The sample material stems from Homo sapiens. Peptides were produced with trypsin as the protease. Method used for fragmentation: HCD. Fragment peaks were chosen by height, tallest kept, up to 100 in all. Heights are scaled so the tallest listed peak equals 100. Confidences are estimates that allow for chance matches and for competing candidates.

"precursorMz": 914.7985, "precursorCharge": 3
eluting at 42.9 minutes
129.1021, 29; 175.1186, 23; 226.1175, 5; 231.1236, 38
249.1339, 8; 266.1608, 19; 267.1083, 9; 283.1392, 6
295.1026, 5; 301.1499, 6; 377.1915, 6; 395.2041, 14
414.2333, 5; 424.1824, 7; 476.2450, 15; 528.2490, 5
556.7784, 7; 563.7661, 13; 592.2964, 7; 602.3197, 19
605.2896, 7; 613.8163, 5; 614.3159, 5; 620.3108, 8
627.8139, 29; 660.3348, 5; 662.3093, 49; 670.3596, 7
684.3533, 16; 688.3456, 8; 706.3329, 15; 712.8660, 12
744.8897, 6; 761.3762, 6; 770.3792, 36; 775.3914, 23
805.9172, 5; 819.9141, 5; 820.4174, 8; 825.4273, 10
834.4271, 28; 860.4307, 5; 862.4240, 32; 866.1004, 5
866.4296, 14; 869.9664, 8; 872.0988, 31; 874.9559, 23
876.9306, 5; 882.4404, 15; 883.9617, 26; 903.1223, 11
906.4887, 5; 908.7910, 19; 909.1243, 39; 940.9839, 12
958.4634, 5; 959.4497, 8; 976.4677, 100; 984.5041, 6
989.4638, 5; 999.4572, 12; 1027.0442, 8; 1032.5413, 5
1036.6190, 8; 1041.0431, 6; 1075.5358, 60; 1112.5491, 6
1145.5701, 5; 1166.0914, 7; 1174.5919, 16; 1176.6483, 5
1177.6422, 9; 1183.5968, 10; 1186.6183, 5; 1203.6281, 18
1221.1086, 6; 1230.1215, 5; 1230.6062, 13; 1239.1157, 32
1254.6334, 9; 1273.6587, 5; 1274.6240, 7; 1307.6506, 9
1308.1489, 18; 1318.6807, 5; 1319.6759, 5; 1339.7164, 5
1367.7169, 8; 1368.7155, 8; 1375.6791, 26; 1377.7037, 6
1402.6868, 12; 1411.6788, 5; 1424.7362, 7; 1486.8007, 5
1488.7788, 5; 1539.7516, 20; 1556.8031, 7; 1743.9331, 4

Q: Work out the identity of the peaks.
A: 175.1186 -> y1; 249.1339 -> b2-NH3; 266.1608 -> b2; 267.1083 -> internal HE; 301.1499 -> internal GDK; 377.1915 -> b3-H2O; 395.2041 -> b3; 414.2333 -> internal LGDK; 476.2450 -> y4; 556.7784 -> b9²⁺; 592.2964 -> b10²⁺; 602.3197 -> y11²⁺; 605.2896 -> y5; 627.8139 -> b11²⁺; 662.3093 -> y6; 684.3533 -> b12²⁺; 688.3456 -> y13²⁺; 712.8660 -> b13²⁺; 744.8897 -> y14²⁺; 761.3762 -> b14-H2O²⁺; 770.3792 -> b14²⁺; 775.3914 -> y7; 825.4273 -> b15-H2O²⁺; 834.4271 -> b15²⁺; 862.4240 -> y8; 866.4296 -> b7-H2O; 872.0988 -> y24³⁺; 874.9559 -> b16-H2O²⁺; 883.9617 -> b16²⁺; 908.7910 -> precursor-H2O³⁺; 909.1243 -> precursor-NH3³⁺; 940.9839 -> b17²⁺; 958.4634 -> y9-H2O; 959.4497 -> y9-NH3; 976.4677 -> y9; 984.5041 -> b18²⁺; 999.4572 -> b8; 1041.0431 -> b19²⁺; 1075.5358 -> y10; 1112.5491 -> b9; 1166.0914 -> y22-NH3²⁺; 1174.5919 -> y22²⁺; 1183.5968 -> b10; 1186.6183 -> y11-NH3; 1203.6281 -> y11; 1230.1215 -> y23-H2O²⁺; 1230.6062 -> y23-NH3²⁺; 1239.1157 -> y23²⁺; 1254.6334 -> b11; 1307.6506 -> y24²⁺; 1308.1489 -> y24²⁺ iso1; 1339.7164 -> a12; 1367.7169 -> b12; 1368.7155 -> b12 iso1; 1375.6791 -> y13; 1424.7362 -> b13; 1488.7788 -> y14; 1539.7516 -> b14; 1743.9331 -> y17

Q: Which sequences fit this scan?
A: KHEGFERDLAALGDKVNSLGETAER
Est. probability: 99%
Also possible: nothing close